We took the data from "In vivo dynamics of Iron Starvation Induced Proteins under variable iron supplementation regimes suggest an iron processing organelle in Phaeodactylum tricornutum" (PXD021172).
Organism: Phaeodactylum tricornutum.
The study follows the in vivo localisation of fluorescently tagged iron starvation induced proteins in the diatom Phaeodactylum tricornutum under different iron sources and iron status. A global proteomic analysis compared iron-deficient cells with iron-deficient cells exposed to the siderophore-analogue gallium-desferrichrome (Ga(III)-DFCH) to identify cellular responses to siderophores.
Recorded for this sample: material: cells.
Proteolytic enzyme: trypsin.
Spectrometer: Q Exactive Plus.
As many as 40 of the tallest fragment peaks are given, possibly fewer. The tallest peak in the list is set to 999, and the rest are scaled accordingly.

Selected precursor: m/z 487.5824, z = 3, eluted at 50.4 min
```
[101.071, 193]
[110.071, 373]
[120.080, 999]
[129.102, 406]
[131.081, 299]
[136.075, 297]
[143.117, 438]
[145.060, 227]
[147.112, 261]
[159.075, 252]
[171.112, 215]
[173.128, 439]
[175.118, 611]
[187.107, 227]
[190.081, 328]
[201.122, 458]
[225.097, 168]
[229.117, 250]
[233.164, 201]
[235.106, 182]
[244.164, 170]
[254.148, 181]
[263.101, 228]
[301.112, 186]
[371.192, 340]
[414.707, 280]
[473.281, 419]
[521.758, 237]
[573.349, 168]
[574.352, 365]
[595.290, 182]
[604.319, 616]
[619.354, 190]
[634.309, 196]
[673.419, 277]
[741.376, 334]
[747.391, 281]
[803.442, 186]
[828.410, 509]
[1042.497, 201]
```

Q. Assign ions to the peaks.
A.
* 101.071 = Imm-Q
* 110.071 = Imm-H
* 120.080 = Imm-F
* 131.081 = a2
* 159.075 = b2
* 173.128 = SL-CO internal
* 175.118 = y1
* 187.107 = VS internal
* 201.122 = SL internal
* 225.097 = SH internal
* 235.106 = FD-CO internal
* 244.164 = a3
* 254.148 = b3-H2O
* 263.101 = FD internal
* 371.192 = y6^2
* 414.707 = y7^2
* 473.281 = y4
* 521.758 = y9^2
* 595.290 = y10^2
* 604.319 = y5
* 741.376 = y6
* 828.410 = y7
* 1042.497 = y9

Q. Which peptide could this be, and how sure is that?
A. ASLFDVSHMGQIR (prob. 0.99)